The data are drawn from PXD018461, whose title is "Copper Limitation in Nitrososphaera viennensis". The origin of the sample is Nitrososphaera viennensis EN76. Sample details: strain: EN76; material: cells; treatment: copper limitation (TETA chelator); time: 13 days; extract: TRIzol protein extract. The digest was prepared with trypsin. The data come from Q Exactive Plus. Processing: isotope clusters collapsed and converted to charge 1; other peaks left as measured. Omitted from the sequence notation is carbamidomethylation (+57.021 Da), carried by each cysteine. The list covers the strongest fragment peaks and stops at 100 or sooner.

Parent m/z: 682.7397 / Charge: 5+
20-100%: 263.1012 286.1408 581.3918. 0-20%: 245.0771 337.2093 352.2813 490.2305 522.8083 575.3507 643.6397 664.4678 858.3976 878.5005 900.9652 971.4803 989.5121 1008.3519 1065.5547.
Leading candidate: FDVAGIGMDEIDAVVLSHAHMDHAGFVPALFK
ID confidence: low
Also possible: none
Measured neutral mass: 3408.662 Da
Peak assignments:
575.3507	y5
878.5005	y8
263.1012	b2
490.2305	b5
1065.5547	y20-NH3++
286.1408	internal DVA